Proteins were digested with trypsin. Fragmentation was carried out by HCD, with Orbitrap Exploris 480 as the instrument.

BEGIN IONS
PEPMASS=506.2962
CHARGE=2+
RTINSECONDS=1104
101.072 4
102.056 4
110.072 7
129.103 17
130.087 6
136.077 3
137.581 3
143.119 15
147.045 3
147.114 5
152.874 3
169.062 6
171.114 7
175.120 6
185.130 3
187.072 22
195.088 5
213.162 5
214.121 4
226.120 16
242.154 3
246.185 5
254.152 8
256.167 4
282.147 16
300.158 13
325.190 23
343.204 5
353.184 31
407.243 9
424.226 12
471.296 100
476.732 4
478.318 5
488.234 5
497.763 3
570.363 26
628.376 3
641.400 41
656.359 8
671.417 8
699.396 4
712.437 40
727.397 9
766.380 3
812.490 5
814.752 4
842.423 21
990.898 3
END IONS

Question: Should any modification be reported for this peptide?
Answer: No, none.

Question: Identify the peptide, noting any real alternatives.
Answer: EGLAAVPQVK (firm)

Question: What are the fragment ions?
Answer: y1 147.114, y2 246.185, y4 471.296, y5 570.363, y6 641.400, y7 712.437, b2 187.072, b3 300.158, y1-H2O 129.103, y1-NH3 130.087, b2-H2O 169.062, b3-H2O 282.147, b4-H2O 353.184, b5-H2O 424.226, a1 102.056, internal GL-CO 143.119, internal GL 171.114, internal LA 185.130, internal PQ 226.120, internal GLA 242.154, internal LAA 256.167, internal VPQ 325.190, imm. Q 101.072

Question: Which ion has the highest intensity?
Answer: It is y4 at m/z 471.296: the last 4 residues (PQVK), charge 1+.

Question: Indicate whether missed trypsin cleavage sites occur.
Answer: Zero missed sites.

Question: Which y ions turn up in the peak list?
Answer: y1, y2, y4, y5, y6 and y7.